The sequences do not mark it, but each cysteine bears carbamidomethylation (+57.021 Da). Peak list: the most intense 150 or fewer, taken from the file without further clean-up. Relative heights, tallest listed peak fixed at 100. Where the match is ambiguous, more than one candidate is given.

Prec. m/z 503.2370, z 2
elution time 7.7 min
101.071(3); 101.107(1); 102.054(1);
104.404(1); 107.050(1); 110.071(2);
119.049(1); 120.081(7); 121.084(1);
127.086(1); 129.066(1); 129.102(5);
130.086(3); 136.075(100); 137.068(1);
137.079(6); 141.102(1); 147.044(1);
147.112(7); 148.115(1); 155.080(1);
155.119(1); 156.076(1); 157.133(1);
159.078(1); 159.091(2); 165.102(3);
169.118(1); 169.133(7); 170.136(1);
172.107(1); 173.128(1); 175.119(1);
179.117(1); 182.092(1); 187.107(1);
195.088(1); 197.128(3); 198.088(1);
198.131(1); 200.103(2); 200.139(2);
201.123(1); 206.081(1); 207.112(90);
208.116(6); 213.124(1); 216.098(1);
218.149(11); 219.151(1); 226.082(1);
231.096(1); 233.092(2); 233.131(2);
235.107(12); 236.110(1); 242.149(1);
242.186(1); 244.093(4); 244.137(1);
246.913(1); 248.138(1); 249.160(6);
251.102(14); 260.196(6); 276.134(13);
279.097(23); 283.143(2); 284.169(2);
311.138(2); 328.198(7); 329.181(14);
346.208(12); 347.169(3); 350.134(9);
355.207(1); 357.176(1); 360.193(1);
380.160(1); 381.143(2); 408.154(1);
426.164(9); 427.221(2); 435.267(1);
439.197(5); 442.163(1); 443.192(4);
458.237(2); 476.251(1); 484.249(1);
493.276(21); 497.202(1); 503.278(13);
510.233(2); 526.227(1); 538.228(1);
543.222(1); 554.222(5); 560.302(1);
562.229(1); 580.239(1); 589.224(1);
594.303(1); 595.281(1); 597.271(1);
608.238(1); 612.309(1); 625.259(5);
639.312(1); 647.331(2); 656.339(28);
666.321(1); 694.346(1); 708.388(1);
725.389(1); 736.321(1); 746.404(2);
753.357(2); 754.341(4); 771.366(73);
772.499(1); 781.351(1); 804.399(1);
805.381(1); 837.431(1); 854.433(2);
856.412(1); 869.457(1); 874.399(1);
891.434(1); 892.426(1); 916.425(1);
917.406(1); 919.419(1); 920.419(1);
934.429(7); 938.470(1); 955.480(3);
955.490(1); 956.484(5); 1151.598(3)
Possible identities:
1. AYDYFQAK: 99%
Mods: none
Elemental formula: C48H64N10O14
Cleavages seen: 7 of 7
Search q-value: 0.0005
Interpreted peaks: 147.11 [y1] | 218.15 [y2] | 346.21 [y3] | 493.28 [y4] | 656.34 [y5] | 771.37 [y6] | 934.43 [y7] | 235.11 [b2] | 350.13 [b3] | 129.10 [y1-H2O] | 130.09 [y1-NH3] | 200.14 [y2-H2O] | 201.12 [y2-NH3] | 328.20 [y3-H2O] | 329.18 [y3-NH3] | 476.25 [y4-NH3] | 639.31 [y5-NH3] | 753.36 [y6-H2O] | 754.34 [y6-NH3] | 916.43 [y7-H2O] | 917.41 [y7-NH3] | 207.11 [a2] | 172.11 [int(QA-CO)] | 200.10 [int(QA)] | 248.14 [int(FQ-CO)] | 251.10 [int(YD-CO)] | 276.13 [int(FQ)] | 279.10 [int(YD)] | 283.14 [int(YF-CO)] | 311.14 [int(YF)] | 347.17 [int(FQA)] | 426.16 [int(DYF)] | 439.20 [int(YFQ)] | 442.16 [int(YDY)] | 510.23 [int(YFQA)] | 554.22 [int(DYFQ)] | 589.22 [int(YDYF)] | 101.07 [immonium Q] | 101.11 [immonium K] | 120.08 [immonium F] | 136.08 [immonium Y] | 121.08 [immonium F iso1] | 137.08 [immonium Y iso1] | 148.12 [y1 iso1] | 208.12 [a2 iso1] | 219.15 [y2 iso1] | 236.11 [b2 iso1]

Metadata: The protease here was trypsin. Measurements were performed with Orbitrap Fusion Lumos as the instrument.